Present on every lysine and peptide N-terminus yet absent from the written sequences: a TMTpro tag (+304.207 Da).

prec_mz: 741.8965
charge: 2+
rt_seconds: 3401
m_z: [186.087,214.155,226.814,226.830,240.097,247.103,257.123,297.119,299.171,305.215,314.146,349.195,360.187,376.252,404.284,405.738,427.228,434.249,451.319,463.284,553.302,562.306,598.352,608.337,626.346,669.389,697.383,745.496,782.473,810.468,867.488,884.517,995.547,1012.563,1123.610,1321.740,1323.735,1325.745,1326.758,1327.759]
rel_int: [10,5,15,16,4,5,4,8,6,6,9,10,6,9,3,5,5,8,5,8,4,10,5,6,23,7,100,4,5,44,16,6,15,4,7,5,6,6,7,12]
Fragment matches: b4+ 697.38, b5+ 810.47, b3+ 626.35, b6+ 867.49, b7+ 995.55, internal-GQ 186.09, internal-GQQ 314.15, b1+ 376.25, b2+ 463.28, a4+ 669.39, b8+ 1123.61, y4+ 360.19, whole tag 305.22, internal-IGQ 299.17, b3-H2O+ 608.34, a5+ 782.47, y3+ 247.10, a3+ 598.35, internal-IGQQ 427.23, internal-QQ 257.12
Proposed peptide: ASYAIGQQIGGN
Probability correct: 0.99
PTMs: only the fixed ones
Calculated monoisotopic mass: 1481.7799 Da
Error: -1.0 ppm
Cleavages seen: 9 of 11
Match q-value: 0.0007
Neutral mass: 1481.778 Da
Residues the ladder does not order: G10-N12

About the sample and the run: The proteins underwent trypsin digestion. Analysis was carried out on Orbitrap Fusion Lumos.